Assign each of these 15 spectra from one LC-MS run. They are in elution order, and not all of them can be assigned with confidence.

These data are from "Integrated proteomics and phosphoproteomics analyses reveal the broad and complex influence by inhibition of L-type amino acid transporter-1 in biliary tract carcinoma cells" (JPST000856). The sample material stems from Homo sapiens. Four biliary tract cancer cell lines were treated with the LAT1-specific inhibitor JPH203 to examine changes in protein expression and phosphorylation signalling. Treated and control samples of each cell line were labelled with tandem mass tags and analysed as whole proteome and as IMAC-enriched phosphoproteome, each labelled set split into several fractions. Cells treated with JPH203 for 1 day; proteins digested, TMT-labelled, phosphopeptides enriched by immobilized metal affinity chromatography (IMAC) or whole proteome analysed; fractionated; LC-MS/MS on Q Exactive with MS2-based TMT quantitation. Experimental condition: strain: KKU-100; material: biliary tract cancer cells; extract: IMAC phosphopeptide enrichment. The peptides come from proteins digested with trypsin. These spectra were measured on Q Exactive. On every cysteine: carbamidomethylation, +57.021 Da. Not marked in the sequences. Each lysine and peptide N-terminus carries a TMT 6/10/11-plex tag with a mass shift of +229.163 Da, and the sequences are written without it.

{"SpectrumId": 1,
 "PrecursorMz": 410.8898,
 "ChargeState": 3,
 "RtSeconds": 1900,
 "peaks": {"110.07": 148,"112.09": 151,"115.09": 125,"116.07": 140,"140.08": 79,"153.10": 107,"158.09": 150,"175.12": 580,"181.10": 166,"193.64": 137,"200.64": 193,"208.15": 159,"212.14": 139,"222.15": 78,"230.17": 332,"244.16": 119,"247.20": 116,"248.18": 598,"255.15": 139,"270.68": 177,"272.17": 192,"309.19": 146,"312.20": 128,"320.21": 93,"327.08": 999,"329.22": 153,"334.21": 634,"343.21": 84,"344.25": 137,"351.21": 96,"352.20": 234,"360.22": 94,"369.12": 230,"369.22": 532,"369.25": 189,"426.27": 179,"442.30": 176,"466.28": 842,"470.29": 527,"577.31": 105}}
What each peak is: 175.12 -> y1+ | 272.17 -> y2+ | 369.22 -> y3+ | 466.28 -> y4+ | 193.64 -> b1++ | 244.16 -> b2++ | 158.09 -> y1-NH3+ | 255.15 -> y2-NH3+ | 351.21 -> y3-H2O+ | 352.20 -> y3-NH3+ | 470.29 -> b2-NH3+ | 334.21 -> b4-H3PO4++ | 112.09 -> R-NH3 immonium
Peptide candidates:
1) RTPT[Phospho]PPPR - firm
Mods: phosphorylation on T4
Calculated mass: 1229.6485 Da
Bonds covered: 6 of 7

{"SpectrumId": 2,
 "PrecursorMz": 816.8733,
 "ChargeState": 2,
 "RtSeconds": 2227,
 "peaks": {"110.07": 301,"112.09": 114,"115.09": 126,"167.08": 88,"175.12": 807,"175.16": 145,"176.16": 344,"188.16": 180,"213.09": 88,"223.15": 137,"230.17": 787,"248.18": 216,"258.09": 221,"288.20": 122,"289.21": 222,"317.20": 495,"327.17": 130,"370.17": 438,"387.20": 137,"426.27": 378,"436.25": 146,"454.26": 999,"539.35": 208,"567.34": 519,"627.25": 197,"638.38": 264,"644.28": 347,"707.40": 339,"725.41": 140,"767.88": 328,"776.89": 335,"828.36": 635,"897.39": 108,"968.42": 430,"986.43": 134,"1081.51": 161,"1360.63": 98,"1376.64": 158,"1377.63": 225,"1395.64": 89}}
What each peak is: 175.12 -> y1+ | 387.20 -> y3+ | 644.28 -> y5+ | 828.36 -> y7+ | 317.20 -> b1+ | 454.26 -> b2+ | 567.34 -> b3+ | 638.38 -> b4+ | 370.17 -> y3-NH3+ | 627.25 -> y5-NH3+ | 897.39 -> y8-H3PO4+ | 968.42 -> y9-H3PO4+ | 1081.51 -> y10-H3PO4+ | 436.25 -> b2-H2O+ | 707.40 -> b5-H3PO4+ | 289.21 -> a1+ | 426.27 -> a2+ | 539.35 -> a3+ | 767.88 -> p-H3PO4++ | 213.09 -> int. PD | 258.09 -> int. PC | 110.07 -> H immonium | 112.09 -> R-NH3 immonium | 230.17 -> tag ion
Peptide candidates:
1) SHIAS[Phospho]PSPCPDR - good
2) SHIASPS[Phospho]PCPDR - speculative
Mods: phosphorylation on S5
Calculated mass: 1631.7330 Da
Bonds covered: 8 of 11

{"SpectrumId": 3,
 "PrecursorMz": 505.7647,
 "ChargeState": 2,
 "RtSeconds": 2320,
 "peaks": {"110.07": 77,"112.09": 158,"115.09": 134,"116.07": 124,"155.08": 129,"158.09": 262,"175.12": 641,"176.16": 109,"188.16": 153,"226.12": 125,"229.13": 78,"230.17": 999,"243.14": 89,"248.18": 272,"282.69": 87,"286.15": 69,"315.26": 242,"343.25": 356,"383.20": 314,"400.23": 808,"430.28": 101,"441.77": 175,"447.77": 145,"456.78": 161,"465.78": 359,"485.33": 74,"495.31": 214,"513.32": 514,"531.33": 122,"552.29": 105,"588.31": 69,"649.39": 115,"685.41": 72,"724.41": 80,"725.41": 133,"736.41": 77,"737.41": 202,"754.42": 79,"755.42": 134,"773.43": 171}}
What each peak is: 175.12 -> y1+ | 400.23 -> y4+ | 343.25 -> b1+ | 430.28 -> b2+ | 158.09 -> y1-NH3+ | 229.13 -> y2-NH3+ | 286.15 -> y3-NH3+ | 383.20 -> y4-NH3+ | 513.32 -> b3-H3PO4+ | 315.26 -> a1+ | 456.78 -> p-H3PO4++ | 155.08 -> int. PG | 226.12 -> int. PGA | 112.09 -> R-NH3 immonium | 230.17 -> tag ion
Peptide candidates:
1) LST[Phospho]PGAR - firm
Mods: phosphorylation on T3
Calculated mass: 1009.5161 Da
Bonds covered: 4 of 6

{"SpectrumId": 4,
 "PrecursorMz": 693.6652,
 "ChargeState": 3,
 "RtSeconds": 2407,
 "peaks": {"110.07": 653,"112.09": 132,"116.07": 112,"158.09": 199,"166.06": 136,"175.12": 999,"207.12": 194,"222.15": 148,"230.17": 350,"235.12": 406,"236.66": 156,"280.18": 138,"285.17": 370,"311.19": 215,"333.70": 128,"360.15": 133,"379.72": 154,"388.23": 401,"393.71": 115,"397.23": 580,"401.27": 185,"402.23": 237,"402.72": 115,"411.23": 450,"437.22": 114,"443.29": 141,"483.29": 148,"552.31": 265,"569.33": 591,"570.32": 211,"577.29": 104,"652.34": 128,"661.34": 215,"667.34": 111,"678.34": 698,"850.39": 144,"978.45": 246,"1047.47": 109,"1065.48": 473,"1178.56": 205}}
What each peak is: 175.12 -> y1+ | 577.29 -> y5+ | 678.34 -> y6+ | 850.39 -> y8+ | 978.45 -> y10+ | 1065.48 -> y11+ | 1178.56 -> y12+ | 443.29 -> b2+ | 222.15 -> b2++ | 158.09 -> y1-NH3+ | 360.15 -> y3-NH3+ | 1047.47 -> y11-H2O+ | 483.29 -> b3-NH3+ | 569.33 -> b4-H3PO4+ | 285.17 -> b4-H3PO4++ | 333.70 -> b5-H3PO4++ | 402.23 -> b6-H3PO4++ | 652.34 -> b12-H3PO4++ | 207.12 -> int. PH-CO | 235.12 -> int. PH | 110.07 -> H immonium | 112.09 -> R-NH3 immonium | 230.17 -> tag ion
Peptide candidates:
1) GRGS[Phospho]PHLSGAGDTSISDR - firm
Mods: phosphorylation on S4
Calculated mass: 2077.9745 Da
Bonds covered: 8 of 17

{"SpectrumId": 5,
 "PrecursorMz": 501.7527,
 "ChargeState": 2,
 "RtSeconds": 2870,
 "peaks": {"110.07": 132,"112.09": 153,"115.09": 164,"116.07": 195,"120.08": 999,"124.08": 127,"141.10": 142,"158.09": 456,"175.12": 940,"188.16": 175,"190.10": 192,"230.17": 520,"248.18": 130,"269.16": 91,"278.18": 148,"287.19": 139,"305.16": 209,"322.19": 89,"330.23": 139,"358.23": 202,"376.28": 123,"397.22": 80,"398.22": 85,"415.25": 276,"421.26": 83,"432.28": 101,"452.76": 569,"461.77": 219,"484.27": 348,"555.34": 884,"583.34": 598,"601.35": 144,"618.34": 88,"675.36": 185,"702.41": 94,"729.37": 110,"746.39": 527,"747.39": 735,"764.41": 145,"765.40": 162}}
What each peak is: 175.12 -> y1+ | 322.19 -> y2+ | 421.26 -> y3+ | 287.19 -> b1+ | 358.23 -> b2+ | 415.25 -> b3+ | 158.09 -> y1-NH3+ | 305.16 -> y2-NH3+ | 618.34 -> y6-H3PO4+ | 484.27 -> b4-H3PO4+ | 583.34 -> b5-H3PO4+ | 330.23 -> a2+ | 452.76 -> p-H3PO4++ | 112.09 -> R-NH3 immonium | 120.08 -> F immonium | 230.17 -> tag ion
Peptide candidates:
1) GAGS[Phospho]VFR - firm
Mods: phosphorylation on S4
Calculated mass: 1001.4898 Da
Bonds covered: 6 of 6

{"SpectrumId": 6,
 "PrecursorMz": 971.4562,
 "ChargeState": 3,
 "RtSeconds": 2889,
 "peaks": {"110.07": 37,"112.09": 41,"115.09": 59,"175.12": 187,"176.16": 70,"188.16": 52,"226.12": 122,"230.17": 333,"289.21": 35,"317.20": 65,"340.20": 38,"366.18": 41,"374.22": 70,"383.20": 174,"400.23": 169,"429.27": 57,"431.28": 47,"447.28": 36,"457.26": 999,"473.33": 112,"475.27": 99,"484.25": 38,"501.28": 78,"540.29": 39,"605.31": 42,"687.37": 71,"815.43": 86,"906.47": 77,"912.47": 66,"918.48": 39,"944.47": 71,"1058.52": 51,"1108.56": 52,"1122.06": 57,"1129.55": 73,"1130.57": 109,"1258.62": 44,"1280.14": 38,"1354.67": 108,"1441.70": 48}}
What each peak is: 175.12 -> y1+ | 400.23 -> y3+ | 501.28 -> y4+ | 687.37 -> y6+ | 815.43 -> y7+ | 944.47 -> y8+ | 1058.52 -> y9+ | 1129.55 -> y10+ | 1354.67 -> y12+ | 1441.70 -> y13+ | 317.20 -> b1+ | 374.22 -> b2+ | 383.20 -> y3-NH3+ | 484.25 -> y4-NH3+ | 1130.57 -> y21-H3PO4++ | 457.26 -> b3-H3PO4+ | 540.29 -> b9-H3PO4++ | 289.21 -> a1+ | 226.12 -> int. PQ | 112.09 -> R-NH3 immonium | 230.17 -> tag ion
Peptide candidates:
1) SGT[Phospho]PPRQGSIT[Phospho]SPQANEQSVTPQR - tentative
2) SGT[Phospho]PPRQGSITS[Phospho]PQANEQSVTPQR - speculative
3) SGTPPRQGS[Phospho]IT[Phospho]SPQANEQSVTPQR - speculative
4) SGT[Phospho]PPRQGS[Phospho]ITSPQANEQSVTPQR - speculative

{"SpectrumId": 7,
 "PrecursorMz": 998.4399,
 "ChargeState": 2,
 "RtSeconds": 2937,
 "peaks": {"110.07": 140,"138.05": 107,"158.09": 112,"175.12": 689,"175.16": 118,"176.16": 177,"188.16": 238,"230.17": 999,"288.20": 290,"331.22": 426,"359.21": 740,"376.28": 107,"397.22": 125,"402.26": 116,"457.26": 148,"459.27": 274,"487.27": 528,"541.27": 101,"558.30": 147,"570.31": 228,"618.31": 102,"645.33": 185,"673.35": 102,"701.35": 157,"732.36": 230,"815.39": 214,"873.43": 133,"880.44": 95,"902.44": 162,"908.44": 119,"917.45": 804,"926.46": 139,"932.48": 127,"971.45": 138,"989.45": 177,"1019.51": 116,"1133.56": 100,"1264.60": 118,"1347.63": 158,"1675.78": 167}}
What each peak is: 175.12 -> y1+ | 288.20 -> y2+ | 359.21 -> b1+ | 487.27 -> b2+ | 618.31 -> b3+ | 158.09 -> y1-NH3+ | 558.30 -> y6-H3PO4+ | 645.33 -> y7-H3PO4+ | 732.36 -> y8-H3PO4+ | 932.48 -> y10-H3PO4+ | 1019.51 -> y11-H3PO4+ | 1133.56 -> y12-H3PO4+ | 701.35 -> b4-CH4SO+ | 815.39 -> b5-CH4SO+ | 989.45 -> b7-CH4SO+ | 331.22 -> a1+ | 459.27 -> a2+ | 230.17 -> tag ion
Peptide candidates:
1) EQMM[Oxidation]NSSISSGSGS[Phospho]LR - tentative
2) EQMM[Oxidation]NSSISSGS[Phospho]GSLR - speculative

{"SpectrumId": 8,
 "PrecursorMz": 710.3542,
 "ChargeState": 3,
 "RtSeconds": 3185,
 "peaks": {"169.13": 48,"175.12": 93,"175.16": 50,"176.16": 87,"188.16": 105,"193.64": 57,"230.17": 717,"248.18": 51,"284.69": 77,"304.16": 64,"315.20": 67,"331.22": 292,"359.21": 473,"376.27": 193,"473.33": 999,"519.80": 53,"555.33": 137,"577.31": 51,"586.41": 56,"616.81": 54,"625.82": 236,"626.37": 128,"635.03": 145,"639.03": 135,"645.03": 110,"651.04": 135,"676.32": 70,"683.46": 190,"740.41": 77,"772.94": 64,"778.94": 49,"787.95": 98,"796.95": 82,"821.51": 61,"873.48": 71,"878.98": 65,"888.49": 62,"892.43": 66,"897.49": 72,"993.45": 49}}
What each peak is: 376.27 -> y1+ | 473.33 -> y2+ | 586.41 -> y3+ | 683.46 -> y4+ | 359.21 -> b1+ | 555.33 -> b3+ | 626.37 -> b4+ | 740.41 -> b5+ | 331.22 -> a1+ | 230.17 -> tag ion
Peptide candidates:
1) EPVANSRES[Phospho]S[Phospho]PLPK - tentative
2) EPVANS[Phospho]RESS[Phospho]PLPK - speculative
3) EPVANS[Phospho]RES[Phospho]SPLPK - speculative

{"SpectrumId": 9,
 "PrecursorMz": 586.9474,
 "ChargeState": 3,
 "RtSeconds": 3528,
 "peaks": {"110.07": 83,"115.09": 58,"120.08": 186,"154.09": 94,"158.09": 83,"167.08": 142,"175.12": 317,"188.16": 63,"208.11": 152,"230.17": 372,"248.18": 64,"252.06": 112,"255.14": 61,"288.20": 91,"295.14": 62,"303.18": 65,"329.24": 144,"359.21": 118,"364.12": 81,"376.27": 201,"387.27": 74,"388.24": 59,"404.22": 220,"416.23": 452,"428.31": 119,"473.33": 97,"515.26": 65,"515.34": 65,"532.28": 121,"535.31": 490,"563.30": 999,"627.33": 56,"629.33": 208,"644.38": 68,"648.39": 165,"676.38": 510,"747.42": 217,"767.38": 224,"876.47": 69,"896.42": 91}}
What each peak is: 175.12 -> y1+ | 303.18 -> y2+ | 404.22 -> y3+ | 532.28 -> y4+ | 629.33 -> y5+ | 359.21 -> b1+ | 416.23 -> b2+ | 563.30 -> b3+ | 676.38 -> b4+ | 747.42 -> b5+ | 876.47 -> b6+ | 158.09 -> y1-NH3+ | 515.26 -> y4-NH3+ | 388.24 -> a2+ | 535.31 -> a3+ | 648.39 -> a4+ | 120.08 -> F immonium | 230.17 -> tag ion
Peptide candidates:
1) EGFLAESS[Phospho]PQTQR - fair
2) EGFLAES[Phospho]SPQTQR - speculative

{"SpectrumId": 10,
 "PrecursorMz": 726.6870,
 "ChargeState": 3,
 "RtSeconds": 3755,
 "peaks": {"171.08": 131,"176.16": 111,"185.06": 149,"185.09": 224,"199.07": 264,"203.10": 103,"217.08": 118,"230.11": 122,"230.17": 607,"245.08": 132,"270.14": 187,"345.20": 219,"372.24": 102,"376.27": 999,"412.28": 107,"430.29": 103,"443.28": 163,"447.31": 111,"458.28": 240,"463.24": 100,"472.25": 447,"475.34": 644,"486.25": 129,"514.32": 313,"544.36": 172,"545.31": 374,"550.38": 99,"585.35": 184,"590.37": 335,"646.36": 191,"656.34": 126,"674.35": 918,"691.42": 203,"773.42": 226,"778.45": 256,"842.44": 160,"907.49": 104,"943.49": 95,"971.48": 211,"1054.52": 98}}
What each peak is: 376.27 -> y1+ | 475.34 -> y2+ | 590.37 -> y3+ | 691.42 -> y4+ | 778.45 -> y5+ | 907.49 -> y6+ | 345.20 -> b1+ | 458.28 -> b2+ | 545.31 -> b3+ | 674.35 -> b4+ | 773.42 -> b5+ | 656.34 -> b4-H2O+ | 842.44 -> b6-H3PO4+ | 971.48 -> b7-H3PO4+ | 430.29 -> a2+ | 646.36 -> a4+ | 185.09 -> int. TT-H2O | 199.07 -> int. SE-H2O | 203.10 -> int. TT | 217.08 -> int. SE | 230.17 -> tag ion
Peptide candidates:
1) DLSEVS[Phospho]ETTESTDVK - good
Mods: phosphorylation on S6
Calculated mass: 2177.0394 Da
Bonds covered: 11 of 14

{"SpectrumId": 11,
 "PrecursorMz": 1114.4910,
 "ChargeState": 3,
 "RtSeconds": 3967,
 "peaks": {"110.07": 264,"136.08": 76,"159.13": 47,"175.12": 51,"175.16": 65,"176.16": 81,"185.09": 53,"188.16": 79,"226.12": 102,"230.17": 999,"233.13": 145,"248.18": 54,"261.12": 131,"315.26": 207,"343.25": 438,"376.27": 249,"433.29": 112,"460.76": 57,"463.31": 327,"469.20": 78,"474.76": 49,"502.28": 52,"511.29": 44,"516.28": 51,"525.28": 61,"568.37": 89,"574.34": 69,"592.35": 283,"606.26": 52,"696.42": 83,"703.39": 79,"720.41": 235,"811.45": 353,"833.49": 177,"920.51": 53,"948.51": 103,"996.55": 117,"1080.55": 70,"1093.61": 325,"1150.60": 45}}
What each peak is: 376.27 -> y1+ | 463.31 -> y2+ | 592.35 -> y3+ | 720.41 -> y4+ | 833.49 -> y5+ | 996.55 -> y6+ | 1093.61 -> y7+ | 343.25 -> b1+ | 568.37 -> b3+ | 696.42 -> b4+ | 811.45 -> b5+ | 948.51 -> b6+ | 474.76 -> b6++ | 525.28 -> b7++ | 1150.60 -> b8+ | 574.34 -> y3-H2O+ | 703.39 -> y4-NH3+ | 516.28 -> b7-H2O++ | 315.26 -> a1+ | 920.51 -> a6+ | 226.12 -> int. PQ | 233.13 -> int. PY-CO | 261.12 -> int. PY | 469.20 -> int. PQQD | 606.26 -> int. PQQDH | 110.07 -> H immonium | 136.08 -> Y immonium | 230.17 -> tag ion
Peptide candidates:
1) LPQQDHTTTT[Phospho]DS[Phospho]EM[Oxidation]EEPYLQESK - speculative
2) LPQQDHTTT[Phospho]TDS[Phospho]EM[Oxidation]EEPYLQESK - speculative
3) LPQQDHTTT[Phospho]T[Phospho]DSEM[Oxidation]EEPYLQESK - speculative
4) LPQQDHT[Phospho]TTTDS[Phospho]EM[Oxidation]EEPYLQESK - speculative

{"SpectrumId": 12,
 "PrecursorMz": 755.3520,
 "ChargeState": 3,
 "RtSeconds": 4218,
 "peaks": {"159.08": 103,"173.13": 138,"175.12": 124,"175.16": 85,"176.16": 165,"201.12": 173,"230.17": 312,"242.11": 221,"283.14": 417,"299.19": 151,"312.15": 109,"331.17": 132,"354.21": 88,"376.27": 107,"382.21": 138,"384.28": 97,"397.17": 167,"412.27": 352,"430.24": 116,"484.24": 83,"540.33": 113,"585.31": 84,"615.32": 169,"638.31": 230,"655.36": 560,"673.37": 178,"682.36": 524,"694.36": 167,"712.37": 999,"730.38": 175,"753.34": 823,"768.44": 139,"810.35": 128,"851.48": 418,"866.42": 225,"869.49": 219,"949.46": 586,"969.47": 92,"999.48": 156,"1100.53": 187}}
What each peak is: 175.12 -> y1+ | 810.35 -> y7+ | 397.17 -> b1+ | 638.31 -> b3+ | 753.34 -> b4+ | 866.42 -> b5+ | 331.17 -> y3-H3PO4+ | 430.24 -> y4-H3PO4+ | 615.32 -> y6-H3PO4+ | 712.37 -> y7-H3PO4+ | 999.48 -> y10-H3PO4+ | 1100.53 -> y11-H3PO4+ | 412.27 -> b2-H3PO4+ | 540.33 -> b3-H3PO4+ | 655.36 -> b4-H3PO4+ | 768.44 -> b5-H3PO4+ | 869.49 -> b6-H3PO4+ | 949.46 -> b6-H2O+ | 159.08 -> int. TG | 173.13 -> int. TV-CO | 201.12 -> int. TV | 283.14 -> int. PGQ | 382.21 -> int. PGQV | 230.17 -> tag ion
Peptide candidates:
1) S[Phospho]IQDLTVTGTEPGQVSS[Phospho]R - fair
2) S[Phospho]IQDLTVTGTEPGQVS[Phospho]SR - speculative

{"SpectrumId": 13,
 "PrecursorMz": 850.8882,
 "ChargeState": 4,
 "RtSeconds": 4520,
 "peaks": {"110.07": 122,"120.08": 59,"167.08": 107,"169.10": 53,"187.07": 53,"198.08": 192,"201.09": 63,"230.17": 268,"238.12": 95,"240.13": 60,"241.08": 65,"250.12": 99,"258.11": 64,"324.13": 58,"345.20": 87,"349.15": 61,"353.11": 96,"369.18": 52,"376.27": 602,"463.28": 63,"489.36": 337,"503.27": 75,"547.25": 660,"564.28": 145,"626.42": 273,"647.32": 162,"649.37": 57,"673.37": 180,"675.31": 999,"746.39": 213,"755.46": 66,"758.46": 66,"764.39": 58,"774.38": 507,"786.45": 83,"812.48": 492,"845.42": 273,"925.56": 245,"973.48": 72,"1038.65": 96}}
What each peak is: 376.27 -> y1+ | 489.36 -> y2+ | 626.42 -> y3+ | 755.46 -> y4+ | 812.48 -> y5+ | 925.56 -> y6+ | 463.28 -> y6++ | 1038.65 -> y7+ | 345.20 -> b1+ | 547.25 -> b3+ | 675.31 -> b4+ | 774.38 -> b5+ | 845.42 -> b6+ | 973.48 -> b7+ | 647.32 -> a4+ | 746.39 -> a5+ | 169.10 -> int. PA | 187.07 -> int. GE | 201.09 -> int. AE | 240.13 -> int. PAA | 258.11 -> int. EQ | 324.13 -> int. GEH | 369.18 -> int. PAAE | 110.07 -> H immonium | 230.17 -> tag ion
Peptide candidates:
1) DSDQVAQS[Phospho]DGEES[Phospho]PAAEEQLLGEHIK - firm
Mods: phosphorylation on S8 and phosphorylation on S13
Calculated mass: 3399.5162 Da
Bonds covered: 13 of 25

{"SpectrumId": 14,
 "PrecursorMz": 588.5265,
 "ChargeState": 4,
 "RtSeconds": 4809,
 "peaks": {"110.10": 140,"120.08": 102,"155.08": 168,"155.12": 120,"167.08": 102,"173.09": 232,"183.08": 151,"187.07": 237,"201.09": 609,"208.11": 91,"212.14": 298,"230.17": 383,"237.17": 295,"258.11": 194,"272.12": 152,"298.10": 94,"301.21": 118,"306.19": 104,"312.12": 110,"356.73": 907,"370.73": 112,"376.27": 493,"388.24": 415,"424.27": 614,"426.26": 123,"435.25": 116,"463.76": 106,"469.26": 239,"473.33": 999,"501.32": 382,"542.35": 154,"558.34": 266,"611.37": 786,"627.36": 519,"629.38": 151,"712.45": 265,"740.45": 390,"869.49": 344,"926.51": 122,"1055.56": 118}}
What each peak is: 376.27 -> y1+ | 473.33 -> y2+ | 237.17 -> y2++ | 301.21 -> b1+ | 388.24 -> b2+ | 501.32 -> b3+ | 558.34 -> b4+ | 542.35 -> y3-H3PO4+ | 629.38 -> y4-H3PO4+ | 627.36 -> b5-H3PO4+ | 740.45 -> b6-H3PO4+ | 869.49 -> b7-H3PO4+ | 926.51 -> b8-H3PO4+ | 1055.56 -> b9-H3PO4+ | 173.09 -> int. EA-CO | 183.08 -> int. EA-H2O | 187.07 -> int. EG | 201.09 -> int. EA | 258.11 -> int. GEA | 272.12 -> int. AEA | 230.17 -> tag ion
Peptide candidates:
1) ASLGS[Phospho]LEGEAEAEASS[Phospho]PK - good
Mods: phosphorylation on S5 and phosphorylation on S16
Calculated mass: 2350.0748 Da
Bonds covered: 6 of 17

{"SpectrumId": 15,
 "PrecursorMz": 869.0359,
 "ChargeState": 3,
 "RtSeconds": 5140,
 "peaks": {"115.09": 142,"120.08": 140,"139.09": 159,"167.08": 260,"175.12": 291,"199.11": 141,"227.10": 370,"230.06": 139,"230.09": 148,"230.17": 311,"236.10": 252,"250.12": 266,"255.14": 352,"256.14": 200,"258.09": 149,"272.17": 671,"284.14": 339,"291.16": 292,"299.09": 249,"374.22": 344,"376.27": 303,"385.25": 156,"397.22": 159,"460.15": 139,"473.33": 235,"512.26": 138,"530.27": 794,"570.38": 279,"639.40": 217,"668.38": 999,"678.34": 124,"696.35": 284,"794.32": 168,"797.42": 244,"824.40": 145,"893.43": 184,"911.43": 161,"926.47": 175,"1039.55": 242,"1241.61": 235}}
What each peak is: 175.12 -> y1+ | 272.17 -> y2+ | 385.25 -> y3+ | 668.38 -> y5+ | 797.42 -> y6+ | 926.47 -> y7+ | 1039.55 -> y8+ | 1241.61 -> y10+ | 374.22 -> b2+ | 255.14 -> y2-NH3+ | 530.27 -> b4-H3PO4+ | 794.32 -> b6-H2O+ | 199.11 -> int. EP-CO | 227.10 -> int. EP | 230.09 -> int. PC-CO | 256.14 -> int. PW-CO | 258.09 -> int. PC | 284.14 -> int. PW | 397.22 -> int. PWL | 460.15 -> int. PCSD | 230.17 -> tag ion
Peptide candidates:
1) SGSS[Phospho]PSQS[Phospho]PCSDLEEPWLPR - tentative
2) SGSS[Phospho]PS[Phospho]QSPCSDLEEPWLPR - speculative
3) SGS[Phospho]SPSQS[Phospho]PCSDLEEPWLPR - speculative